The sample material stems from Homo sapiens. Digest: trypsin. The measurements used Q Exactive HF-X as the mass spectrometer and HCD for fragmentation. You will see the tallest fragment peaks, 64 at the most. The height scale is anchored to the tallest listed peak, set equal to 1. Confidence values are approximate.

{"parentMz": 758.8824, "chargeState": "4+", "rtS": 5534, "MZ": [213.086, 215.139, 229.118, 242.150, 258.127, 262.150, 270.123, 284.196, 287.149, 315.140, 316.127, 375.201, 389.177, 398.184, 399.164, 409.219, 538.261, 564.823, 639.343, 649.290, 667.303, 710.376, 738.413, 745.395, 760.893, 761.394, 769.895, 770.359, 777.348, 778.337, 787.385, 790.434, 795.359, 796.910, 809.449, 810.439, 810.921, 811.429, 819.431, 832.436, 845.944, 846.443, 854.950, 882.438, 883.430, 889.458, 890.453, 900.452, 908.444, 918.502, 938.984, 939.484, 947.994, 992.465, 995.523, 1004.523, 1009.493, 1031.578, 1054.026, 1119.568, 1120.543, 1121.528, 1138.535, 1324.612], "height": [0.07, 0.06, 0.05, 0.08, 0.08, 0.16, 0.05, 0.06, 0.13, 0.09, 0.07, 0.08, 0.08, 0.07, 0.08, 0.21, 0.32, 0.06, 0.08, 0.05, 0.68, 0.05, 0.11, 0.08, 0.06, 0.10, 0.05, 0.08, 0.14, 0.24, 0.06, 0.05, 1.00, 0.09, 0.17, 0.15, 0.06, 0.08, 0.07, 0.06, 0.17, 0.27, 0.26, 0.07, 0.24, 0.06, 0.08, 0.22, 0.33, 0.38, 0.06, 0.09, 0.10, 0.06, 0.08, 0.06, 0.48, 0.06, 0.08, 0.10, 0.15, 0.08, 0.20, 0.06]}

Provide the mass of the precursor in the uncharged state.
(m/z − 1.00728) × 4 = 3031.500 Da.

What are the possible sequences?
  QWTDKQLPNKAVEVAWETLQEEFSR: 0.99

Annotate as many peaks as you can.
262.15 is y2, 409.22 is y3, 538.26 is y4, 667.30 is y5, 795.36 is y6, 398.18 is y6^2, 908.44 is y7, 1009.49 is y8, 1138.54 is y9, 1324.61 is y10, 315.14 is b2, 900.45 is b7, 769.90 is b13^2, 819.43 is b14^2, 854.95 is b15^2, 947.99 is b16^2, 1119.57 is b19^2, 649.29 is y5-18, 777.35 is y6-18, 778.34 is y6-17, 389.18 is y6-18^2, 992.47 is y8-17, 399.16 is b3-17, 882.44 is b7-18, 883.43 is b7-17, 760.89 is b13-18^2, 761.39 is b13-17^2, 810.92 is b14-17^2, 845.94 is b15-18^2, 846.44 is b15-17^2, 938.98 is b16-18^2, 939.48 is b16-17^2, 1054.03 is b18-18^2, 287.15 is a2, 215.14 is internal-TL, 229.12 is internal-VE, 242.15 is internal-QL, 316.13 is internal-WE, 639.34 is internal-PNKAVE, 811.43 is b14-17^2 iso1

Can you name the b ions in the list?
b2, b7, b13, b14, b15, b16 and b19.

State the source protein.
Dynamin-like GTPase OPA1, mitochondrial (OPA1, O60313), residues 659 to 683.